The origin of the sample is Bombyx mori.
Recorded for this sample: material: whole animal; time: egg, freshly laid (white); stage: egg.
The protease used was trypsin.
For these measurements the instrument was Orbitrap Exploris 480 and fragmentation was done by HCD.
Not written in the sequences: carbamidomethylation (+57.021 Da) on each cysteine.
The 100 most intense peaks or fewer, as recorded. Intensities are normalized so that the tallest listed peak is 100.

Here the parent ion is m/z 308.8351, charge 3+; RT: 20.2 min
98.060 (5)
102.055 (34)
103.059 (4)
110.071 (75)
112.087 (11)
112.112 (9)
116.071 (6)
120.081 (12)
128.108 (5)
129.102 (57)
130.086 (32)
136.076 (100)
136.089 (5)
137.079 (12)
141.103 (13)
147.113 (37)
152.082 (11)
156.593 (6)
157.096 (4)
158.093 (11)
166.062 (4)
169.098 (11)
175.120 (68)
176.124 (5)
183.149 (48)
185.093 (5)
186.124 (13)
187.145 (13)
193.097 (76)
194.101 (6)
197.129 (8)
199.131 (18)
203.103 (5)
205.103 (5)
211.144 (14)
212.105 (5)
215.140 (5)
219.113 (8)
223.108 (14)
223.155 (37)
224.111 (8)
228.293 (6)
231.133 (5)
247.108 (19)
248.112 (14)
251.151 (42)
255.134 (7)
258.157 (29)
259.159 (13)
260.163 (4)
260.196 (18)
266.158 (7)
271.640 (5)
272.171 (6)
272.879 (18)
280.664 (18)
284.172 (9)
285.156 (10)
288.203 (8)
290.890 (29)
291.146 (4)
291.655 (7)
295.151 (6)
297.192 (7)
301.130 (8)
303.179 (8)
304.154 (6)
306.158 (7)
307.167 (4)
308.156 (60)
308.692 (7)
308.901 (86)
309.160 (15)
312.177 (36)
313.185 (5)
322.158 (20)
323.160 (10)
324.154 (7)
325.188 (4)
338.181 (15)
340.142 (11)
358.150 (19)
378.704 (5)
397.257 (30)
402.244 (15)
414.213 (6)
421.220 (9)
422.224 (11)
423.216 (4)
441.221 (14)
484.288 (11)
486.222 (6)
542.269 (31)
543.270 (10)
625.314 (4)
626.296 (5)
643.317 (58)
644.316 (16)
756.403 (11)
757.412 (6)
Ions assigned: y(1) +R = 175.120; y(2) +H = 312.177; y(2)^2+ = 156.593; y(3) +E = 441.221; y(4) +T = 542.269; y(4)^2+ = 271.640; y(5) +T = 643.317; y(5)^2+ = 322.158; y(6) +I = 756.403; y(6)^2+ = 378.704; y(7)^3+ +P = 285.156; b(2) +AP = 169.098; y(1)-17 = 158.093; y(2)-17 = 295.151; y(5)-17 = 626.296; a(2) = 141.103; immonium E = 102.055; immonium H = 110.071; immonium R-17 = 112.087; immonium E isotope = 103.059; y(1) isotope = 176.124; y(4) isotope = 543.270; y(5) isotope = 644.316; y(6) isotope = 757.412
Possible identities: {"APITTEHR": "very strong"}
Mass error: +1.1 ppm
Intensity explained: 28%
Bond coverage: 7 of 7
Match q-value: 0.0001
Observed mass: 923.483 Da
Order taken from the database: none